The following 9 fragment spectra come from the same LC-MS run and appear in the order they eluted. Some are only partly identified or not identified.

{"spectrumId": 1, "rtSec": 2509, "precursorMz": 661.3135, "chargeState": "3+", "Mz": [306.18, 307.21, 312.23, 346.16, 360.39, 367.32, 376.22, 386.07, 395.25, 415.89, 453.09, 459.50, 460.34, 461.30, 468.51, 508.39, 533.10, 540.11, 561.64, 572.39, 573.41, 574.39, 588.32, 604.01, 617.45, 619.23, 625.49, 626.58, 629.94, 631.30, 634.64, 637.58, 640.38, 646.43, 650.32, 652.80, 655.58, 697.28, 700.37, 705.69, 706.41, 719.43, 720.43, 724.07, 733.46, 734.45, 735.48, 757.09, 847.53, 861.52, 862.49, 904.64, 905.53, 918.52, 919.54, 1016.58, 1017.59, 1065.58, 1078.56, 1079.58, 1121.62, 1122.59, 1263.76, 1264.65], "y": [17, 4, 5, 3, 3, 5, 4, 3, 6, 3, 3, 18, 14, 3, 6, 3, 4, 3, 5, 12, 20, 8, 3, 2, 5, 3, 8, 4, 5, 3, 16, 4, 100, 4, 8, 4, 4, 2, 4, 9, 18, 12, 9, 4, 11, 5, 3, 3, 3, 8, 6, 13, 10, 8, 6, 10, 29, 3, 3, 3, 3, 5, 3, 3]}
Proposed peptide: (+229.16)-TELC(+57.02)QGC(+57.02)GQFIM(+15.99)HR
Confidence: 0.99
Assigned peaks: y2 312.23, y4 572.39, b3 573.41, b3 M+1 574.39, y10++ 625.49, y11++ or b10++ 705.69, y5 719.43, b4 733.46, b4 M+1 734.45, y6 847.53, b5 861.52, b13++ or y7 904.64, b6 918.52, b7 1078.56, y9 1121.62, b9 1263.76

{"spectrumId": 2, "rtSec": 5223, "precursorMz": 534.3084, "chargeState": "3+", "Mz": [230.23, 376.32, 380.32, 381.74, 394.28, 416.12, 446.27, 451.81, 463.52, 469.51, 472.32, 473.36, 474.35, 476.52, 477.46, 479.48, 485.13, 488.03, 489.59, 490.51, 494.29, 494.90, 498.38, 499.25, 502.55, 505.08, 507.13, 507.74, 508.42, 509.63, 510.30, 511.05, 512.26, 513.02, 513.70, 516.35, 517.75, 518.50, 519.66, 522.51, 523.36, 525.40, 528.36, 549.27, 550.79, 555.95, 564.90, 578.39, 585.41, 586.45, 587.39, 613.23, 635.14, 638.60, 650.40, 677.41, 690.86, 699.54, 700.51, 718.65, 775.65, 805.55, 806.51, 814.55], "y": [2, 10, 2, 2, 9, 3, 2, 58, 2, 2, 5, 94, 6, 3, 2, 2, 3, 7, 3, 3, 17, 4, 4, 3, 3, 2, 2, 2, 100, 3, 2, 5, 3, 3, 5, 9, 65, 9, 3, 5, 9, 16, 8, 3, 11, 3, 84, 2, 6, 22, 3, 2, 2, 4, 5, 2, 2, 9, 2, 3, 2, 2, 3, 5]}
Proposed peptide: (+229.16)-SEGFHDILPK(+229.16)
Confidence: 0.99
Assigned peaks: y1 376.32, b5++ 394.28, b2 446.27, b6++ 451.81, y2 473.36, y2 M+1 474.35, b7++ 508.42, parent-H2O+++ 528.36, b8++ 564.90, y8++ 578.39, y3 586.45, y3 M+1 587.39, b4 650.40, y4 699.54, y4 M+1 700.51, y5 814.55

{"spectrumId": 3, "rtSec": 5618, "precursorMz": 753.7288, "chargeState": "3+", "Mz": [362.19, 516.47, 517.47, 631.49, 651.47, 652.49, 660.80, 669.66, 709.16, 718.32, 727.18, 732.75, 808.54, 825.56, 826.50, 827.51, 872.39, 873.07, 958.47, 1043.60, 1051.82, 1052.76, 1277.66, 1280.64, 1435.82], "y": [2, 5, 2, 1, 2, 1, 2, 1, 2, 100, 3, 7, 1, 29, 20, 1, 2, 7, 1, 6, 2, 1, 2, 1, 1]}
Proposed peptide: (+229.16)-DGENVSMK(+229.16)DPPDLLDR
Confidence: 0.90
Assigned peaks: y4 516.47, y4 M+1 517.47, b8++ 660.80, b9++ 718.32, y7 825.56

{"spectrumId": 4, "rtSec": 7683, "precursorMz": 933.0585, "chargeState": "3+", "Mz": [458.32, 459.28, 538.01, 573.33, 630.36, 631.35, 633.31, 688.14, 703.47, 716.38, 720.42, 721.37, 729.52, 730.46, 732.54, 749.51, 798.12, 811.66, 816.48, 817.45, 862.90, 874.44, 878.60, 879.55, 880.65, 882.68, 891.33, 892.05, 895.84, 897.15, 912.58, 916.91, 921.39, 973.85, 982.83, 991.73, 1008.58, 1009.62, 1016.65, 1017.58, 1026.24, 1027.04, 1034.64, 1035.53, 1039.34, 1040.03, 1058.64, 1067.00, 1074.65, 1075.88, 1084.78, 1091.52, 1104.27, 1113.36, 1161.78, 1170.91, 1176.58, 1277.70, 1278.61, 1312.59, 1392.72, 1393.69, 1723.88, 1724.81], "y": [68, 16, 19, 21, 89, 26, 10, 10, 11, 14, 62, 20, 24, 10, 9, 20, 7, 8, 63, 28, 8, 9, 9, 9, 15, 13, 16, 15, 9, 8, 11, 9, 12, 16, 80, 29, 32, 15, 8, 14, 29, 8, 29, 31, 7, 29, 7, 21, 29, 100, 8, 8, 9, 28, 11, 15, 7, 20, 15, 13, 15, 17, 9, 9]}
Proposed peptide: (+229.16)-EC(+57.02)NSPGC(+57.02)GWDGGDC(+57.02)SLSVGDPWR
Confidence: 0.99
Assigned peaks: y3 458.32, y3 M+1 459.28, y4 573.33, y5 630.36, y5 M+1 631.35, b3 633.31, y13++ 703.47, b11-H2O++ 716.38, b4 720.42, b4 M+1 721.37, y6 729.52, y6 M+1 730.46, b13++ 811.66, y7 816.48, b6 874.44, y16++ or b14-H2O++ 882.68, b14++ 891.33, y8-NH3 912.58, b16++ 991.73, y9 1016.65, y19++ 1039.34, b18-H2O++ 1075.88, b18++ 1084.78, b8 1091.52, b19-H2O++ 1104.27, b19++ 1113.36, b20++ 1170.91, y10 1176.58, b9 1277.70, b9 M+1 1278.61, b10 1392.72

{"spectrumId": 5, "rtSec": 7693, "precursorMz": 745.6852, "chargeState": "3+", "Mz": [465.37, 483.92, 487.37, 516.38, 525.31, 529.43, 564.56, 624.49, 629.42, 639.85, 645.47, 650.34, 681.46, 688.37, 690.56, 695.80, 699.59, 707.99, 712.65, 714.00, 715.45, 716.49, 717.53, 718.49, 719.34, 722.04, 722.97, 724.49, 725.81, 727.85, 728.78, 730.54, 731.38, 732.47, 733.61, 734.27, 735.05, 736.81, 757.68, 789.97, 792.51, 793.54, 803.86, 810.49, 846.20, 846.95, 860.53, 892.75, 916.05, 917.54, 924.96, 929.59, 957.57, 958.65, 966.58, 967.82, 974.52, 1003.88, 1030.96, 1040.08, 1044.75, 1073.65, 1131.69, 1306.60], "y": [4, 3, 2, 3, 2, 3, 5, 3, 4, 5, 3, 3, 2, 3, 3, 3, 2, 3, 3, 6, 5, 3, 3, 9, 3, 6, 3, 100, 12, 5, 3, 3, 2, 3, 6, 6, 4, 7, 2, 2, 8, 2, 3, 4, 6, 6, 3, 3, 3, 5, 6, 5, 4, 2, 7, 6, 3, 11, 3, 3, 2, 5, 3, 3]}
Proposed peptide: (+229.16)-DAAYC(+57.02)FM(+15.99)SDHYLEVLR
Confidence: 0.99
Assigned peaks: b3 487.37, y4 516.38, y5 629.42, y10++ 639.85, b4 650.34, y6 792.51, b11++ 803.86, b5 810.49, b13++ 924.96, y7 929.59, b6 957.57, b6 M+1 958.65, b14++ 974.52, y9 1131.69, b9 1306.60

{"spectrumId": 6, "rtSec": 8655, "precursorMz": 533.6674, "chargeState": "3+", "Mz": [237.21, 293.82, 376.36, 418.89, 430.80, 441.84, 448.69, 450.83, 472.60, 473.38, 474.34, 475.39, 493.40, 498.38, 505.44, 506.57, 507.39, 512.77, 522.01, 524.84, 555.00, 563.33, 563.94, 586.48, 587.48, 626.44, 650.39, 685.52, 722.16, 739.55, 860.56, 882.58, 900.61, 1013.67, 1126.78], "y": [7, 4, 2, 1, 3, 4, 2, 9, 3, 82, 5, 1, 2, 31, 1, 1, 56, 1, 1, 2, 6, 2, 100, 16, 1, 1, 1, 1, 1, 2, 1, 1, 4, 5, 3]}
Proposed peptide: (+229.16)-QDVINTLLPK(+229.16)
Confidence: 0.99
Assigned peaks: y3++ 293.82, y1 376.36, b6-H2O++ 441.84, b6++ 450.83, y2 or b2 473.38, b7-H2O++ 498.38, b7++ 507.39, y8++ or b8++ 563.94, y3 586.48, y3 M+1 587.48, b4 685.52, b6 900.61, b7 1013.67

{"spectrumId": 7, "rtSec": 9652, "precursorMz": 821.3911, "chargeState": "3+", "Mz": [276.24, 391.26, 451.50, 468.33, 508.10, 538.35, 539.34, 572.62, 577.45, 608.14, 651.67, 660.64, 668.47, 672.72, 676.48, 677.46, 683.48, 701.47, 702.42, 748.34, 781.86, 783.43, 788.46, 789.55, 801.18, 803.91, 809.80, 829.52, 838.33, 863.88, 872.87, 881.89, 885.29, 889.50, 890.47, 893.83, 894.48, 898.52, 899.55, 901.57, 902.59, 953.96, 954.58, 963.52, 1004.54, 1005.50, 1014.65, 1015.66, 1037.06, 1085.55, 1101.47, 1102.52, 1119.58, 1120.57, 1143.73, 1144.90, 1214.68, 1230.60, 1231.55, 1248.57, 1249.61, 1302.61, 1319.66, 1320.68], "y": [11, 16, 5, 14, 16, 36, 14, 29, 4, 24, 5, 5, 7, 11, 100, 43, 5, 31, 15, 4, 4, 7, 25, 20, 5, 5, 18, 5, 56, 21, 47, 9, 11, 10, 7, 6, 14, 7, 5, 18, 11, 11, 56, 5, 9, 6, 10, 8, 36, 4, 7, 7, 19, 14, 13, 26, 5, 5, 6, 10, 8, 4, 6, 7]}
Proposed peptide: (+229.16)-AEFVPQLEAEDDTSYFDTR
Confidence: 0.99
Assigned peaks: y2 276.24, y3 391.26, b7++ 508.10, y4 538.35, y4 M+1 539.34, b8++ 572.62, b3 577.45, b9++ 608.14, y11++ 660.64, b10++ 672.72, b4 676.48, b4 M+1 677.46, y5-H2O 683.48, y5 701.47, y5 M+1 702.42, y6 788.46, b13++ 838.33, b14++ 881.89, y7 889.50, y7 M+1 890.47, y15++ 893.83, b6 901.57, b6 M+1 902.59, b15-H2O++ 953.96, y8 1004.54, y8 M+1 1005.50, b7 1014.65, b7 M+1 1015.66, y9-NH3 1102.52, y9 1119.58, y9 M+1 1120.57, b8 1143.73, b18++ 1144.90, b9 1214.68, y10-H2O 1230.60, y10-NH3 1231.55, y10 1248.57, y10 M+1 1249.61, y11-NH3 1302.61, y11 1319.66

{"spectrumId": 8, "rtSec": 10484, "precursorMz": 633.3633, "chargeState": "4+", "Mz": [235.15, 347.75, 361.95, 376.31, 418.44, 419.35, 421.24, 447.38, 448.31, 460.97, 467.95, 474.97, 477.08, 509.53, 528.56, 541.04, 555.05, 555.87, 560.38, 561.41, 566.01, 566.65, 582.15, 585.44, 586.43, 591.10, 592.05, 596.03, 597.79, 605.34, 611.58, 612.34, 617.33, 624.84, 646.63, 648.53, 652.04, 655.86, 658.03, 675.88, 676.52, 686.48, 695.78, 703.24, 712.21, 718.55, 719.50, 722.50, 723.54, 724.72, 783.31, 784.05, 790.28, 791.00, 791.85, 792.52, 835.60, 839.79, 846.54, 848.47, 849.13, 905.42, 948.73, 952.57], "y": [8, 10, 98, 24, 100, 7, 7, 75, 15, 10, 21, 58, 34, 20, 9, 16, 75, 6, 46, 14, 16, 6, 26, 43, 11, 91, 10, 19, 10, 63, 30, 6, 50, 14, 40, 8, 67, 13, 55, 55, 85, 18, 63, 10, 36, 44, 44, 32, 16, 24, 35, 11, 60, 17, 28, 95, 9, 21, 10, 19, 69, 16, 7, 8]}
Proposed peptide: (+229.16)-EIIHLLC(+57.02)IEPMPHSAIAK(+229.16)
Confidence: 0.99
Assigned peaks: b4++ 361.95, y1 376.31, b5++ 418.44, y2 447.38, y2 M+1 448.31, b6++ or y11+++ 474.97, y7++ 477.08, y12+++ 528.56, b7++ 555.05, y3 560.38, y3 M+1 561.41, b3 585.44, b3 M+1 586.43, y9++ 591.10, b13+++ 605.34, b8++ 611.58, b15+++ 658.03, b9++ 675.88, y11++ 712.21, y5 718.55, b4 722.50, b4 M+1 723.54, b10++ 724.72, b11++ 790.28, y12++ 791.85, b5 835.60, y13++ 848.47, b6 948.73, y7 952.57

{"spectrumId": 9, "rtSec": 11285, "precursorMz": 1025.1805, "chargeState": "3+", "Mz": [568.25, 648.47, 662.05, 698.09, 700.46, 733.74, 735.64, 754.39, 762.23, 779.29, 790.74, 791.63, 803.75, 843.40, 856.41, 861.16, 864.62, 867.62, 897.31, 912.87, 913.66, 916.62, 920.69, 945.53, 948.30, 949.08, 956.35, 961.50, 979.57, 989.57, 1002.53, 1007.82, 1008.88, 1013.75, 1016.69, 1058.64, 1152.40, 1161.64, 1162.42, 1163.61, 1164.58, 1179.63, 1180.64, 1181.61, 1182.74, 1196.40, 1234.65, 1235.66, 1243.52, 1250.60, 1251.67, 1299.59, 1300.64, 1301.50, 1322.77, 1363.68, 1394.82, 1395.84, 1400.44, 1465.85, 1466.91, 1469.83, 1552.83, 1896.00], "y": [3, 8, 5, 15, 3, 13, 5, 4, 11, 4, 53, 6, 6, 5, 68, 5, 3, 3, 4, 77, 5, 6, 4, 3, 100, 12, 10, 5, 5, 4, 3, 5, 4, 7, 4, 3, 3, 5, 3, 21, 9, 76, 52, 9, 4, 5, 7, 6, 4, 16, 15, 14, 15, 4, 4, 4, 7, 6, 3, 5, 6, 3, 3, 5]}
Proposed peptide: (+229.16)-YAETLFDILVAGGMLAPGGTLADDM(+15.99)MR
Confidence: 0.45
Lower-ranked matches: (+229.16)-YAETLFDILVAGGMLAPGGTLADDMM(+15.99)R - 0.40
The site of the modification is ambiguous.
Assigned peaks (top candidate): y4 568.25, b10++ 698.09, b11++ 733.74, y6 754.39, b12++ 762.23, b13++ 790.74, b14++ 856.41, b15++ 912.87, b16++ 948.30, y11-H2O 1161.64, y11 1179.63, y11 M+1 1180.64, b22++ 1196.40, y12 1250.60, y12 M+1 1251.67, y13 1363.68, b10 1394.82, b10 M+1 1395.84, b11 1465.85

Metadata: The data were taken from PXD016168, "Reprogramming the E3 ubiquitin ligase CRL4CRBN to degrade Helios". Sample: Homo sapiens. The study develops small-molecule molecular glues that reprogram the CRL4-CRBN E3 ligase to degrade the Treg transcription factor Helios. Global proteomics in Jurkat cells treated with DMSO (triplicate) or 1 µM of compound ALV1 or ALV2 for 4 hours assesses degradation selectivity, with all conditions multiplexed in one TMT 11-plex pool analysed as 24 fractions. Recorded for this sample: run type: fraction series; strain: Jurkat; material: cells; health: T-cell acute lymphoblastic leukemia cell line; time: 4 hours; tmt channels: vehicle (DMSO) x3, ALV1 1 µM, ALV2 1 µM; fraction: 12. Proteins were subjected to digestion with trypsin. Setup: Orbitrap Fusion Lumos, CID. Fragment masses are of low resolution, good to about 0.5 m/z.